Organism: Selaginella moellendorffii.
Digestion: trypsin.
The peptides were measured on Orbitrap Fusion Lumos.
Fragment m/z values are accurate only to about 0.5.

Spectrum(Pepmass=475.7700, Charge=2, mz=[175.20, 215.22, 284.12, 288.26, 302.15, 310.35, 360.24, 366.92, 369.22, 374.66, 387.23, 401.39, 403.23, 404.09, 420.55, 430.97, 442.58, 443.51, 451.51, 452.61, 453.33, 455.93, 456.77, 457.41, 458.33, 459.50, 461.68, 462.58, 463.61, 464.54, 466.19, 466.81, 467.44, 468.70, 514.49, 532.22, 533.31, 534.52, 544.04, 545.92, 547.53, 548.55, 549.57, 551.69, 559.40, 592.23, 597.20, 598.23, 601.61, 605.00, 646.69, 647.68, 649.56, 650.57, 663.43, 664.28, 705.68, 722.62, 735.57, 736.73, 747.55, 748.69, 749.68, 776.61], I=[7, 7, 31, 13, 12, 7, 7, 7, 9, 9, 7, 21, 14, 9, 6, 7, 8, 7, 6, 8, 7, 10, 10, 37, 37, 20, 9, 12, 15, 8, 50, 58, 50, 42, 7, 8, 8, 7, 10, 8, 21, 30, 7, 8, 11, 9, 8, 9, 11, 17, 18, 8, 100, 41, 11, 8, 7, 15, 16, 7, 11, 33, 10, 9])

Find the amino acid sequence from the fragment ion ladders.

In neutral form, the 2+ precursor at m/z 475.7700 has a mass of 949.525 Da.

In the y series, reading runs from the C-terminus and begins at water plus a proton (19.018):
y2 288.26: +269.24 = a gap (could be L/I + R, in either order)
y3 401.39: +113.13 = L/I
y4 548.55: +147.16 = F
y5 649.56: +101.01 = T
y6 748.69: +99.13 = V
Interval from the last y ion to the full peptide (MH+): 201.84 = a gap (could be A + M, or C + V, or D + S, or T + T, in either order)

In the b series, reading runs from the N-terminus and begins at a proton (1.007):
b(n) 302.15: +301.14 = a gap (could be D + W, in either order)
b(n) 403.23: +101.08 = T
b(n) 663.43: +260.20 = a gap (could be E + M, or F + L/I, or L/I + M(+15.99), or P + Y, in either order)
b(n) 776.61: +113.18 = L/I
Step from the final b ion to the whole peptide (MH+ - H2O): 155.91 = R

Result: [gap 201.84]VTFLLR, incomplete where a mass is shown. Each L may be isoleucine.

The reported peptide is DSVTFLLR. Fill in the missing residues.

201.84 = DS (calculated 202.059)
Peptide mass: 949.523 Da (calculated).

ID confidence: high
Annotation: 288.26 (y2 +LR); 401.39 (y3 +L); 548.55 (y4 +F); 649.56 (y5 +T); 748.69 (y6 +V); 302.15 (b3 +DSV); 403.23 (b4 +T); 663.43 (b6 +FL); 776.61 (b7 +L); 284.12 (b3-H2O); 532.22 (b5-H2O); 466.81 (precursor-H2O++); 549.57 (y4 M+1); 650.57 (y5 M+1); 749.68 (y6 M+1)